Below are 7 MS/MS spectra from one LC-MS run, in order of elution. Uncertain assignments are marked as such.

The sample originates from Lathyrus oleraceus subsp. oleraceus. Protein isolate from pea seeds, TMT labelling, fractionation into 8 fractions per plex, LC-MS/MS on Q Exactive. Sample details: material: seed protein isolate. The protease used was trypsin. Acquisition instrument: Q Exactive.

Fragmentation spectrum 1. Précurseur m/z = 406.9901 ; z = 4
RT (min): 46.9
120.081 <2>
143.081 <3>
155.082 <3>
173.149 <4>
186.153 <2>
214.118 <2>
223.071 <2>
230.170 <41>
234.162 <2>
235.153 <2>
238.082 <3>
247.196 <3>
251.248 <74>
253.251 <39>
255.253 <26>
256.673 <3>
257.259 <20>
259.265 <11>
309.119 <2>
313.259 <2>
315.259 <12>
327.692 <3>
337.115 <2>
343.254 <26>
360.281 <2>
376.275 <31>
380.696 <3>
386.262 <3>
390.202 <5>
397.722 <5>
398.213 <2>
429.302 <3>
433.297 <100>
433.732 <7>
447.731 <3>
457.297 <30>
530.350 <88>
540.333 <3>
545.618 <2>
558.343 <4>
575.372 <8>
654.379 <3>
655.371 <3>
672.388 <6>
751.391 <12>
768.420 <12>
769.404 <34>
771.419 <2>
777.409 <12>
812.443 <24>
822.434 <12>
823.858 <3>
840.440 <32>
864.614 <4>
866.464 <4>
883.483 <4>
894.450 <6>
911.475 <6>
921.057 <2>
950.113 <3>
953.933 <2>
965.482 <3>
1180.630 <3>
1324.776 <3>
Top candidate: (+229.16)-LNTNN(-17.03)AAALPGK(+229.16) (confidence 75%)
Matched peaks:
120.081 <2> = ?
143.081 <3> = internal AA
155.082 <3> = internal PG
173.149 <4> = ?
186.153 <2> = ?
214.118 <2> = internal AAA
223.071 <2> = ?
230.170 <41> = tag ion
234.162 <2> = ?
235.153 <2> = ?
238.082 <3> = ?
247.196 <3> = ?
251.248 <74> = ?
253.251 <39> = ?
255.253 <26> = ?
256.673 <3> = ?
257.259 <20> = ?
259.265 <11> = ?
309.119 <2> = ?
313.259 <2> = ?
315.259 <12> = a1
327.692 <3> = ?
337.115 <2> = ?
343.254 <26> = b1
360.281 <2> = ?
376.275 <31> = y1
380.696 <3> = ?
386.262 <3> = ?
390.202 <5> = ?
397.722 <5> = ?
398.213 <2> = ?
429.302 <3> = a2
433.297 <100> = y2
433.732 <7> = ?
447.731 <3> = ?
457.297 <30> = b2
530.350 <88> = y3
540.333 <3> = b3-18
545.618 <2> = ?
558.343 <4> = b3
575.372 <8> = ?
654.379 <3> = b4-18
655.371 <3> = ?
672.388 <6> = b4
751.391 <12> = b5-18
768.420 <12> = ?
769.404 <34> = b5
771.419 <2> = ?
777.409 <12> = ?
812.443 <24> = a6
822.434 <12> = b6-18
823.858 <3> = ?
840.440 <32> = b6
864.614 <4> = ?
866.464 <4> = ?
883.483 <4> = a7
894.450 <6> = b7-17
911.475 <6> = b7
921.057 <2> = ?
950.113 <3> = ?
953.933 <2> = ?
965.482 <3> = b8-17
1180.630 <3> = ?
1324.776 <3> = ?

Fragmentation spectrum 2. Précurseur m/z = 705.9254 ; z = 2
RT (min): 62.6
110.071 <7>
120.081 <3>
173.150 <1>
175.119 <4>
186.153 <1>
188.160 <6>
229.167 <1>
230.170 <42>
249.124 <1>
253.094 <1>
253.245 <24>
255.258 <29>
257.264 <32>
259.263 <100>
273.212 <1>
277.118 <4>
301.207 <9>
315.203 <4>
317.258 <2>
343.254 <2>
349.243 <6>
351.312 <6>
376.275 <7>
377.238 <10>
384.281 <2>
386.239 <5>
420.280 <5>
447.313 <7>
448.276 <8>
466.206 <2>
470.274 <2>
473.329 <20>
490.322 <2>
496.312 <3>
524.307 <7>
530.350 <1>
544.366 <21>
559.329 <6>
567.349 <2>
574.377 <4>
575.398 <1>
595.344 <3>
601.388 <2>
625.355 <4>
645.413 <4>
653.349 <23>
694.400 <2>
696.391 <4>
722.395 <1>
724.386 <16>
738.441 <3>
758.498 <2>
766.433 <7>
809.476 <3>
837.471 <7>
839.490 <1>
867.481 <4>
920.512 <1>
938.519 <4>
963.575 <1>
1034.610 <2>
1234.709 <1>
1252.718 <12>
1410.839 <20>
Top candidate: (+229.16)-APPPSSTPAK(+229.16) (confidence 40%)
Matched peaks:
110.071 <7> = ?
120.081 <3> = ?
173.150 <1> = ?
175.119 <4> = ?
186.153 <1> = ?
188.160 <6> = ?
229.167 <1> = ?
230.170 <42> = tag ion
249.124 <1> = ?
253.094 <1> = ?
253.245 <24> = ?
255.258 <29> = ?
257.264 <32> = ?
259.263 <100> = ?
273.212 <1> = a1
277.118 <4> = ?
301.207 <9> = b1
315.203 <4> = ?
317.258 <2> = ?
343.254 <2> = ?
349.243 <6> = ?
351.312 <6> = ?
376.275 <7> = y1
377.238 <10> = ?
384.281 <2> = ?
386.239 <5> = ?
420.280 <5> = ?
447.313 <7> = y2
448.276 <8> = ?
466.206 <2> = ?
470.274 <2> = ?
473.329 <20> = ?
490.322 <2> = ?
496.312 <3> = ?
524.307 <7> = ?
530.350 <1> = ?
544.366 <21> = y3
559.329 <6> = ?
567.349 <2> = ?
574.377 <4> = ?
575.398 <1> = ?
595.344 <3> = ?
601.388 <2> = ?
625.355 <4> = ?
645.413 <4> = y4
653.349 <23> = ?
694.400 <2> = ?
696.391 <4> = ?
722.395 <1> = ?
724.386 <16> = ?
738.441 <3> = ?
758.498 <2> = ?
766.433 <7> = b6
809.476 <3> = ?
837.471 <7> = ?
839.490 <1> = ?
867.481 <4> = b7
920.512 <1> = ?
938.519 <4> = ?
963.575 <1> = ?
1034.610 <2> = ?
1234.709 <1> = ?
1252.718 <12> = ?
1410.839 <20> = p

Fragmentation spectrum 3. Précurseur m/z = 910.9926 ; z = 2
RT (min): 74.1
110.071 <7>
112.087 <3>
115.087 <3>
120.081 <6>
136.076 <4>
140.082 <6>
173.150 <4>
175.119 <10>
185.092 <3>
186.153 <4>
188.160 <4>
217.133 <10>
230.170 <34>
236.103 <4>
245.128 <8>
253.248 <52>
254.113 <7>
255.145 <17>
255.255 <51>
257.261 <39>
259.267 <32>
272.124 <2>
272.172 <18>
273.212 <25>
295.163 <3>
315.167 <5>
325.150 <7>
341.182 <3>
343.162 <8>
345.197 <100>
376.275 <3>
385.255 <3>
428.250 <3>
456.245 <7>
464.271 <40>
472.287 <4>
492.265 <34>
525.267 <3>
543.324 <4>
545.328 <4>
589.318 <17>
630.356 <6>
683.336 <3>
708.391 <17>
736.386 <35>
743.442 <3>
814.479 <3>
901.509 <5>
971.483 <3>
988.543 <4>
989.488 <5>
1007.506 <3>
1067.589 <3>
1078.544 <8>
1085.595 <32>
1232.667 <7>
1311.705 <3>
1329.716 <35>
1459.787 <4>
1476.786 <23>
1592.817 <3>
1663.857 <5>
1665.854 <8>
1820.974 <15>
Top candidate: (+229.16)-DFPFPSSALSASLPR (confidence 75%)
Matched peaks:
110.071 <7> = ?
112.087 <3> = imm R-17
115.087 <3> = ?
120.081 <6> = imm F
136.076 <4> = ?
140.082 <6> = ?
173.150 <4> = ?
175.119 <10> = y1
185.092 <3> = internal PS
186.153 <4> = ?
188.160 <4> = ?
217.133 <10> = internal FP-28
230.170 <34> = tag ion
236.103 <4> = ?
245.128 <8> = internal FP
253.248 <52> = ?
254.113 <7> = internal PSS-18
255.145 <17> = y2-17
255.255 <51> = ?
257.261 <39> = ?
259.267 <32> = ?
272.124 <2> = internal PSS
272.172 <18> = y2
273.212 <25> = ?
295.163 <3> = ?
315.167 <5> = ?
325.150 <7> = ?
341.182 <3> = ?
343.162 <8> = internal PSSA
345.197 <100> = b1
376.275 <3> = ?
385.255 <3> = y3
428.250 <3> = ?
456.245 <7> = internal PSSAL
464.271 <40> = a2
472.287 <4> = y4
492.265 <34> = b2
525.267 <3> = ?
543.324 <4> = y5
545.328 <4> = ?
589.318 <17> = b3
630.356 <6> = y6
683.336 <3> = ?
708.391 <17> = a4
736.386 <35> = b4
743.442 <3> = y7
814.479 <3> = y8
901.509 <5> = y9
971.483 <3> = ?
988.543 <4> = y10
989.488 <5> = b7-18
1007.506 <3> = b7
1067.589 <3> = y11-18
1078.544 <8> = b8
1085.595 <32> = y11
1232.667 <7> = y12
1311.705 <3> = y13-18
1329.716 <35> = y13
1459.787 <4> = ?
1476.786 <23> = y14
1592.817 <3> = ?
1663.857 <5> = ?
1665.854 <8> = ?
1820.974 <15> = p

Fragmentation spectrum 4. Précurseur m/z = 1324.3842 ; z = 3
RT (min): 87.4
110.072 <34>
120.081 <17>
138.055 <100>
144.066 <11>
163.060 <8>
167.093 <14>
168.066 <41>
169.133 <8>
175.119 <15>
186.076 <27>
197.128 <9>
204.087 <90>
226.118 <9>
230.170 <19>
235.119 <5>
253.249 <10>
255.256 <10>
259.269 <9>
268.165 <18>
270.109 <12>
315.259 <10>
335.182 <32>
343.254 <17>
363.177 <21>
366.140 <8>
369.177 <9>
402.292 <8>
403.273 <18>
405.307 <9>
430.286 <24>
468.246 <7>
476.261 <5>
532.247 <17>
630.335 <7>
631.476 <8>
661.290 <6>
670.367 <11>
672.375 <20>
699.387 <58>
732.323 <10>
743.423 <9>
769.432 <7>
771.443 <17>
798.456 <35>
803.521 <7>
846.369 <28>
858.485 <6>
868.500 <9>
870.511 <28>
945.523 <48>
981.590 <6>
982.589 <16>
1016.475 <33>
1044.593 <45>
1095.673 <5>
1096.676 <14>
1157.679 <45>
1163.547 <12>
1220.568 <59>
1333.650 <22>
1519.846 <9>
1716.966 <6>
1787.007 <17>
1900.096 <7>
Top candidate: (+229.16)-LSPGDVVIIPAGHPVAISASSNLNLVGFGINAENNQ(+0.98)R (confidence 45%); or (+229.16)-LSPGDVVIIPAGHPVAISASSNLNLVGFGINAEN(+0.98)NQR (confidence 30%); or (+229.16)-LSPGDVVIIPAGHPVAISASSNLNLVGFGINAENN(+0.98)QR (confidence 15%)
Positional isomers that this scan does not fully resolve.
Matched peaks (best match):
110.072 <34> = imm H
120.081 <17> = imm F
138.055 <100> = ?
144.066 <11> = ?
163.060 <8> = ?
167.093 <14> = ?
168.066 <41> = ?
169.133 <8> = ?
175.119 <15> = y1
186.076 <27> = ?
197.128 <9> = ?
204.087 <90> = ?
226.118 <9> = internal PAG
230.170 <19> = tag ion
235.119 <5> = ?
253.249 <10> = ?
255.256 <10> = ?
259.269 <9> = ?
268.165 <18> = internal PVA
270.109 <12> = internal PGD
315.259 <10> = a1
335.182 <32> = ?
343.254 <17> = b1
363.177 <21> = internal PAGH
366.140 <8> = ?
369.177 <9> = internal PGDV
402.292 <8> = a2
403.273 <18> = ?
405.307 <9> = ?
430.286 <24> = b2
468.246 <7> = internal PGDVV
476.261 <5> = ?
532.247 <17> = y4
630.335 <7> = ?
631.476 <8> = ?
661.290 <6> = y5
670.367 <11> = ?
672.375 <20> = ?
699.387 <58> = b5
732.323 <10> = y6
743.423 <9> = ?
769.432 <7> = ?
771.443 <17> = ?
798.456 <35> = b6
803.521 <7> = ?
846.369 <28> = y7
858.485 <6> = ?
868.500 <9> = ?
870.511 <28> = ?
945.523 <48> = ?
981.590 <6> = ?
982.589 <16> = ?
1016.475 <33> = y9
1044.593 <45> = ?
1095.673 <5> = ?
1096.676 <14> = ?
1157.679 <45> = ?
1163.547 <12> = y10
1220.568 <59> = y11
1333.650 <22> = ?
1519.846 <9> = ?
1716.966 <6> = ?
1787.007 <17> = ?
1900.096 <7> = ?

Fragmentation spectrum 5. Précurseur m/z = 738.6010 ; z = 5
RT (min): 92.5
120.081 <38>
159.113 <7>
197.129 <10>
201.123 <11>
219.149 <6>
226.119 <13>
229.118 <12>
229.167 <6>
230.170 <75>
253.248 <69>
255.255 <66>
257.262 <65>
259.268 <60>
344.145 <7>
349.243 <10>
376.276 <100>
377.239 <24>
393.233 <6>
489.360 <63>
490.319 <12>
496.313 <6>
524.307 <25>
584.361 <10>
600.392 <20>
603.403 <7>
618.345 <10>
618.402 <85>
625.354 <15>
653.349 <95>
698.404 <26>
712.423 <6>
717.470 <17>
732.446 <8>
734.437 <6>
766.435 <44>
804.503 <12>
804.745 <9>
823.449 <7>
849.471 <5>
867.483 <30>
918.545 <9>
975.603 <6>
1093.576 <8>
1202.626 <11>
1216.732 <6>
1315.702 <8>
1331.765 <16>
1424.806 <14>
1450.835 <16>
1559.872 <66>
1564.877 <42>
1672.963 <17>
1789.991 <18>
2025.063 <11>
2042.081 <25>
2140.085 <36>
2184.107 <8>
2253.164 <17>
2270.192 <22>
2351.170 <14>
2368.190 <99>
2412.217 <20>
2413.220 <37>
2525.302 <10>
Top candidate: (+229.16)-FFEITPEK(+229.16)NPQLQDLDIFVNSVEIK(+229.16) + a calcium ion in place of two protons (+37.947 Da) (site open) (confidence 90%)
Matched peaks:
120.081 <38> = imm F
159.113 <7> = ?
197.129 <10> = ?
201.123 <11> = internal LD-28
219.149 <6> = ?
226.119 <13> = internal PQ
229.118 <12> = internal LD
229.167 <6> = ?
230.170 <75> = tag ion
253.248 <69> = ?
255.255 <66> = ?
257.262 <65> = ?
259.268 <60> = ?
344.145 <7> = ?
349.243 <10> = a1
376.276 <100> = y1
377.239 <24> = b1
393.233 <6> = ?
489.360 <63> = y2
490.319 <12> = ?
496.313 <6> = a2
524.307 <25> = b2
584.361 <10> = internal PEK(+229.16)
600.392 <20> = y3-18
603.403 <7> = ?
618.345 <10> = ?
618.402 <85> = y3
625.354 <15> = a3
653.349 <95> = b3
698.404 <26> = internal PEK(+229.16)N
712.423 <6> = ?
717.470 <17> = y4
732.446 <8> = ?
734.437 <6> = ?
766.435 <44> = b4
804.503 <12> = y5
804.745 <9> = ?
823.449 <7> = ?
849.471 <5> = b5-18
867.483 <30> = b5
918.545 <9> = y6
975.603 <6> = ?
1093.576 <8> = b7
1202.626 <11> = ?
1216.732 <6> = ?
1315.702 <8> = ?
1331.765 <16> = ?
1424.806 <14> = ?
1450.835 <16> = b8
1559.872 <66> = ?
1564.877 <42> = b9
1672.963 <17> = ?
1789.991 <18> = b11
2025.063 <11> = ?
2042.081 <25> = ?
2140.085 <36> = ?
2184.107 <8> = b14
2253.164 <17> = ?
2270.192 <22> = ?
2351.170 <14> = ?
2368.190 <99> = ?
2412.217 <20> = b16
2413.220 <37> = b16 13C
2525.302 <10> = b17

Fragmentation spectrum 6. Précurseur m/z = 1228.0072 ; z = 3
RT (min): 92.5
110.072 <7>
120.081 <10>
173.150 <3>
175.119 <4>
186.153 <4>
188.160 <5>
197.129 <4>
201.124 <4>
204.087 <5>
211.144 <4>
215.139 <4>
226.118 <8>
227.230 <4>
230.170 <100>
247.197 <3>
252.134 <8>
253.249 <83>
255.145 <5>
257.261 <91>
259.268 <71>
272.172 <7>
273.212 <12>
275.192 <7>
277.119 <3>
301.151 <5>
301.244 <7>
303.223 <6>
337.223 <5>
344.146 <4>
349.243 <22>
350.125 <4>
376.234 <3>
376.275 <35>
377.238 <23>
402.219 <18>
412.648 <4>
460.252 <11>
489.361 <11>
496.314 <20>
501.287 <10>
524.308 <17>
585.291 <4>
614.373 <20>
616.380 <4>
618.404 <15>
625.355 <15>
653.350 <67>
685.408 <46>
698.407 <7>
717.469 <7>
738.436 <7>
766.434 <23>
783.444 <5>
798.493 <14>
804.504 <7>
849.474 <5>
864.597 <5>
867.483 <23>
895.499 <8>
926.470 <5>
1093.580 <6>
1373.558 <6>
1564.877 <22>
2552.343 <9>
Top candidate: not identified

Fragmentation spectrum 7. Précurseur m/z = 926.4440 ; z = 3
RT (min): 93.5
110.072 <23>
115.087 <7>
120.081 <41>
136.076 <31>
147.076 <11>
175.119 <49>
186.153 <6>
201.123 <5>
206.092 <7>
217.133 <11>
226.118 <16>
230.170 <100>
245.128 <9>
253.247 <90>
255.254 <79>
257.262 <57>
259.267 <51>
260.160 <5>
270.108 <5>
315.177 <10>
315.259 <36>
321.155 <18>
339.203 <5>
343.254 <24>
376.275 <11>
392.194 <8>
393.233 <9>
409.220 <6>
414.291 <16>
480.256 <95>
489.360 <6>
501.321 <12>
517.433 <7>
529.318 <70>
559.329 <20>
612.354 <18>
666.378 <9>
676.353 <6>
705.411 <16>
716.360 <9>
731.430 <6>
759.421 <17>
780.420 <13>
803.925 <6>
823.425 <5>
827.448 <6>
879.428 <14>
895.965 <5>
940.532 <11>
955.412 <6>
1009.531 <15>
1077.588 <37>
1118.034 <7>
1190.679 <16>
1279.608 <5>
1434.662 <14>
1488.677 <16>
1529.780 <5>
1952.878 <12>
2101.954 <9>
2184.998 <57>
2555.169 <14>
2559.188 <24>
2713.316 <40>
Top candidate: (+229.16)-IADM(+15.99)FPFFEGTVFENGIDAAYR and a sodium ion in place of a proton (+21.982 Da), position not fixed by the fragments (confidence 40%)
Matched peaks:
110.072 <23> = ?
115.087 <7> = ?
120.081 <41> = imm F
136.076 <31> = imm Y
147.076 <11> = ?
175.119 <49> = y1
186.153 <6> = ?
201.123 <5> = ?
206.092 <7> = ?
217.133 <11> = ?
226.118 <16> = ?
230.170 <100> = tag ion
245.128 <9> = ?
253.247 <90> = ?
255.254 <79> = ?
257.262 <57> = ?
259.267 <51> = ?
260.160 <5> = ?
270.108 <5> = ?
315.177 <10> = ?
315.259 <36> = a1
321.155 <18> = y2-17
339.203 <5> = ?
343.254 <24> = b1
376.275 <11> = ?
392.194 <8> = y3-17
393.233 <9> = ?
409.220 <6> = y3
414.291 <16> = b2
480.256 <95> = y4
489.360 <6> = ?
501.321 <12> = a3
517.433 <7> = ?
529.318 <70> = b3
559.329 <20> = ?
612.354 <18> = b4-64
666.378 <9> = ?
676.353 <6> = b4
705.411 <16> = ?
716.360 <9> = ?
731.430 <6> = ?
759.421 <17> = b5-64
780.420 <13> = ?
803.925 <6> = ?
823.425 <5> = b5
827.448 <6> = ?
879.428 <14> = y8
895.965 <5> = ?
940.532 <11> = ?
955.412 <6> = ?
1009.531 <15> = ?
1077.588 <37> = ?
1118.034 <7> = ?
1190.679 <16> = ?
1279.608 <5> = ?
1434.662 <14> = y13
1488.677 <16> = ?
1529.780 <5> = ?
1952.878 <12> = ?
2101.954 <9> = y18
2184.998 <57> = y19-64
2555.169 <14> = ?
2559.188 <24> = ?
2713.316 <40> = ?